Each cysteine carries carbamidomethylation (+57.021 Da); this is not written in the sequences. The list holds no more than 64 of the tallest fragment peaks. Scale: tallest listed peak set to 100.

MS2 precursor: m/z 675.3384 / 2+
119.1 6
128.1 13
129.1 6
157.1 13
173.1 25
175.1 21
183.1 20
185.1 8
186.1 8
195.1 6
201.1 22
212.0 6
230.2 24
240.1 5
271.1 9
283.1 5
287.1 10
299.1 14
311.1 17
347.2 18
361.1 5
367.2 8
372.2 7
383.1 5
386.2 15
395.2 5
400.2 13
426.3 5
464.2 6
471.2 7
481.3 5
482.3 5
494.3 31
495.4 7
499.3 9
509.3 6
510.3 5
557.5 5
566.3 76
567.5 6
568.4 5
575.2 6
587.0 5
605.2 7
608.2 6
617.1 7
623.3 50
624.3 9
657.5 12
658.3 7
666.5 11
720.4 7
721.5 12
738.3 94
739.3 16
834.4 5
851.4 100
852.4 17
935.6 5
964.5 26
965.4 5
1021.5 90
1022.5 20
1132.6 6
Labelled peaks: 157.1: y1-H2O; 173.1: a2; 175.1: y1; 183.1: b2-H2O; 201.1: b2; 311.1: b3-H2O; 347.2: y3; 386.2: b4; 426.3: y7 2+; 471.2: a5; 481.3: b5-H2O; 494.3: y4; 495.4: y4 isotope; 499.3: b5; 566.3: y10-H2O 2+; 575.2: y10 2+; 605.2: y5-H2O; 623.3: y5; 624.3: y5 isotope; 666.5: parent-H2O 2+; 720.4: y6-H2O; 738.3: y6; 739.3: y6 isotope; 834.4: y7-NH3; 851.4: y7; 852.4: y7 isotope; 964.5: y8; 965.4: y8 isotope; 1021.5: y9; 1022.5: y9 isotope; 1132.6: y10-NH3
Best hit: VTQGLLDEFGDR
How sure: almost certain, 99%
PTMs: none
Elemental formula: C58H92N16O21
Calculated mass: 1348.6623 Da
Share of listed intensity explained: 75%
Cleavages seen: 9 of 11
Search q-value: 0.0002
Residues the ladder does not order: V1-T2, G10-D11

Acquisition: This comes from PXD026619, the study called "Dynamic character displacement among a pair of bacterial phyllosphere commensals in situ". Species in the dataset: Rhizobium sp. Leaf68 and Sphingomonas sp. Leaf257. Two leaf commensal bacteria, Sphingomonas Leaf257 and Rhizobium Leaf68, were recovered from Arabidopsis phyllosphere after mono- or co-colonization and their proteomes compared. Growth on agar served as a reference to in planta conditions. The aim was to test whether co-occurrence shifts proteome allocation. Protease used: trypsin. Note that the data were acquired on Orbitrap Fusion with HCD fragmentation. MS2 resolution: low (0.5 m/z tolerance).